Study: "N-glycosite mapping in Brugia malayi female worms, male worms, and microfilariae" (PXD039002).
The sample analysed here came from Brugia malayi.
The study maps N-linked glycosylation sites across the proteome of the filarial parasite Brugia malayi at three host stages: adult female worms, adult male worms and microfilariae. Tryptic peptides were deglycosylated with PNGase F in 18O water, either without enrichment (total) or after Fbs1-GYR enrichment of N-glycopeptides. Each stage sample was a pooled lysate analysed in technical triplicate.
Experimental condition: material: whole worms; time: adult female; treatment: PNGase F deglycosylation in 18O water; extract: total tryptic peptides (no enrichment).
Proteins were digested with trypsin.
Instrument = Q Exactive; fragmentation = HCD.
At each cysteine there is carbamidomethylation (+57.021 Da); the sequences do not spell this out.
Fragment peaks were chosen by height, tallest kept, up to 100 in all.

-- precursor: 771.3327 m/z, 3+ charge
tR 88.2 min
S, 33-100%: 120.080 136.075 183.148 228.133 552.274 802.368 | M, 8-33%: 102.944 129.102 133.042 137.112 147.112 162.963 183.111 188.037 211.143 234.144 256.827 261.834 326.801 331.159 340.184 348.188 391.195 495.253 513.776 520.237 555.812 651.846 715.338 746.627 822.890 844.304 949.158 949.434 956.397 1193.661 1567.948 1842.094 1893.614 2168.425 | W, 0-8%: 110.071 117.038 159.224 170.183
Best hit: INYEPLEDCNDFSYGFNSK
Chance of being right: 99%
Alternatives: -
Mods: only the fixed ones
Calculated mass: 2310.9739 Da
Precursor error: +1.0 ppm
Protein: Epoxide hydrolase (Bm6095, A0A0I9NBD4)
Position in protein: 78-96
Stretches of unproven order: I1-N2, P5-D11
Peak labels: 120.08 [immonium F], 136.08 [immonium Y], 228.13 [b2], 802.37 [y7], 183.15 [int(PL-CO)], 552.27 [y5], 391.20 [b3], 520.24 [b4], 147.11 [y1], 211.14 [int(PL)], 949.43 [y8], 234.14 [y2], 133.04 [immonium C(cam)], 129.10 [y1-H2O], 331.16 [y3-NH3], 340.18 [int(EPL)], 715.34 [y6], 495.25 [y4], 348.19 [y3]